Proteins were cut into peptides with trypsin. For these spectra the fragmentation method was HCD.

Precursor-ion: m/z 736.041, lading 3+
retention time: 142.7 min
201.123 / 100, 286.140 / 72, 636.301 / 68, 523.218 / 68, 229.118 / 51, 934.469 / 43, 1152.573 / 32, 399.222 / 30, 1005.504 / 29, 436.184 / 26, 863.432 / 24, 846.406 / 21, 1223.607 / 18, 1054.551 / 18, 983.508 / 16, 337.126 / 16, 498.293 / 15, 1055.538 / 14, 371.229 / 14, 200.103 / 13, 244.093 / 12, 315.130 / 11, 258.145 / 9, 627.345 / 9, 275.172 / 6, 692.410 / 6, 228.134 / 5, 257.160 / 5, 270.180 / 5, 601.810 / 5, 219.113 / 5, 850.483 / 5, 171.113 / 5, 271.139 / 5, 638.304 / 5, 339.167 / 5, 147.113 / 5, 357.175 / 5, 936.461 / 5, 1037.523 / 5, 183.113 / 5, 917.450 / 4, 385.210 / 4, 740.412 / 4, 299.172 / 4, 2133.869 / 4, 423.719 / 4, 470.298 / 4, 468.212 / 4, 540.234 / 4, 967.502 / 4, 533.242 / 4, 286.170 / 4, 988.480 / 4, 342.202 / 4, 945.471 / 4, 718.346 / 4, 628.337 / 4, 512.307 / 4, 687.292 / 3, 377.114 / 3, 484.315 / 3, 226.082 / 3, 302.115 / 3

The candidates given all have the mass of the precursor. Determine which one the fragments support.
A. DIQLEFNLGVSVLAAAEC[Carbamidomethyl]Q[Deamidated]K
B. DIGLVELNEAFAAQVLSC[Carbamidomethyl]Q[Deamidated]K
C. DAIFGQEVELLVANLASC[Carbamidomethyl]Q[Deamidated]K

Candidate B: DIGLVELNEAFAAQVLSC[Carbamidomethyl]Q[Deamidated]K.

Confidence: 95%
Ion assignments:
147.113	y1
436.184	y3
523.218	y4
636.301	y5
863.432	y7
934.469	y8
1005.504	y9
1152.573	y10
1223.607	y11
229.118	b2
286.140	b3
399.222	b4
498.293	b5
627.345	b6
740.412	b7
983.508	b9
1054.551	b10
718.346	y6-NH3
846.406	y7-NH3
917.450	y8-NH3
988.480	y9-NH3
1037.523	b10-NH3
201.123	a2
258.145	a3
371.229	a4
470.298	a5
171.113	internal IG
200.103	internal AQ
219.113	internal AF
226.082	internal NE-H2O
228.134	internal LN
244.093	internal NE
270.180	internal GLV
271.139	internal AAQ
299.172	internal AQV
315.130	internal NEA
339.167	internal ELN-H2O
342.202	internal LVE
357.175	internal ELN
377.114	internal SC[Carbamidomethyl]Q[Deamidated]